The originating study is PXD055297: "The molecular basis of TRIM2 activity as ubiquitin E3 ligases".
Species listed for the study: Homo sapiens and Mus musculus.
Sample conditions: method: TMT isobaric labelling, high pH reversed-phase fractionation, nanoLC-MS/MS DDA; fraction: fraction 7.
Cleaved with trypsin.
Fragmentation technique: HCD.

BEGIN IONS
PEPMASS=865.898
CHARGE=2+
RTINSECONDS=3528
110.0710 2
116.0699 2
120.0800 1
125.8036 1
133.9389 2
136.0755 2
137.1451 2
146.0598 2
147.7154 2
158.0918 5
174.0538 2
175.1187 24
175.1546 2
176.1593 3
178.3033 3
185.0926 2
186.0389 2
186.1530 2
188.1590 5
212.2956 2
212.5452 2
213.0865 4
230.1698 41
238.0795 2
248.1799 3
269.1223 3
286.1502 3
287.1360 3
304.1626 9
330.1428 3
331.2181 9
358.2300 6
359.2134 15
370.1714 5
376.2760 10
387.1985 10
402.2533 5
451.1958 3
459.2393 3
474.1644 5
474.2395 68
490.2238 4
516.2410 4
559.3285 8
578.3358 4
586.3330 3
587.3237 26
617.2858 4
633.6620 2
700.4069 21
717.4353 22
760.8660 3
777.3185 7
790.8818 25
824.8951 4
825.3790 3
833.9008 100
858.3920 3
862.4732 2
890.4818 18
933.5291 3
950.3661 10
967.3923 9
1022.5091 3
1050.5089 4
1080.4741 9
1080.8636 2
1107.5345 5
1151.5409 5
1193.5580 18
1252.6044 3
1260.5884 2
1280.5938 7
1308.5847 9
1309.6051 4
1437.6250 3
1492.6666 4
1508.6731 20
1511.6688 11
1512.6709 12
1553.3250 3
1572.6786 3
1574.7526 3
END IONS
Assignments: y1+ +R (175.1187); y2+ +E (304.1626); y3+ +M(ox) (451.1958); b1+ +(tmt)-E (359.2134); b2+ +D (474.2395); b3+ +I (587.3237); b4+ +L (700.4069); b5+ +W(kyn) (890.4818); b6+ +C(cam) (1050.5089); b8+ +TE (1280.5938); y1-NH3+ (158.0918); y2-H2O+ (286.1502); y2-NH3+ (287.1360); y3-CH4SO+ (387.1985); y4-CH4SO+ (516.2410); y5-CH4SO+ (617.2858); y6-CH4SO+ (777.3185); y7-CH4SO+ (967.3923); y8-CH4SO+ (1080.4741); y9-CH4SO+ (1193.5580); y10-CH4SO+ (1308.5847); a1+ (331.2181); a3+ (559.3285); a8+ (1252.6044); parent-CH4SO++ (833.9008); tag ion (230.1698)
Assignment: (tmt)-EDILW(kyn)C(cam)TEM(ox)ER
Certainty: 90%
Close rivals: nothing close
PTMs: a TMT 6/10/11-plex tag on the N-terminus, oxidation to kynurenine on W5, carbamidomethylation on C6 and oxidation on M9 | Chemical formula: C69[13C]4H116N17[15N]O26S2 | Theoretical neutral mass: 1729.7854 Da | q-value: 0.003 | Order not shown by the fragments: T7-E8